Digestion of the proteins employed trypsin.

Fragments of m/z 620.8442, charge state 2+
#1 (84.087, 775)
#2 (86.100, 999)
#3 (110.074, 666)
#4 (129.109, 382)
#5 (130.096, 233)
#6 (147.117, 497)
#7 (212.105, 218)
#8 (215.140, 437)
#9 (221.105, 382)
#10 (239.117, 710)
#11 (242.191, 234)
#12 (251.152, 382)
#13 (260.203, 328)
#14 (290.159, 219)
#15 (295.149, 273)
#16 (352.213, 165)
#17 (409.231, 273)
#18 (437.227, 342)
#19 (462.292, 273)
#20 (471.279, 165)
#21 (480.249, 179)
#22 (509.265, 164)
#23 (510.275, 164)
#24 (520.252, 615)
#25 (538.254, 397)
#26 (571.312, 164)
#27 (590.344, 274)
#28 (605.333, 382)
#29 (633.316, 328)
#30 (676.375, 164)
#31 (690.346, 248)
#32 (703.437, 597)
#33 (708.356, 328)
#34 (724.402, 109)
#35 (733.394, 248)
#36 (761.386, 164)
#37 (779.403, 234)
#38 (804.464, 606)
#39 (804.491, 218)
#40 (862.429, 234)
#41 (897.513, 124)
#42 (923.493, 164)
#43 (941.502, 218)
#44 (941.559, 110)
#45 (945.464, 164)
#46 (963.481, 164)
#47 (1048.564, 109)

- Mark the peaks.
  110.07  imm H
520.25  b5-H2O
703.44  y7
538.25  b5
708.36  b7
590.34  y6
462.29  y4
690.35  b7-H2O
779.40  b8
862.43  b9-H2O
804.49  y8
471.28  y9 2+
761.39  b8-H2O
963.48  b10-H2O
941.56  y9

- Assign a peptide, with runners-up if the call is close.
  1) GELHTIGATTLK (confidence 99%)

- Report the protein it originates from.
  Chaperone protein ClpB (clpB, P71404, Helicobacter pylori), residues 303 to 314.

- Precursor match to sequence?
  Against the calculated m/z of 620.8484, the error is -6.8 ppm.

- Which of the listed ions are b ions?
  b5, b7 and b8.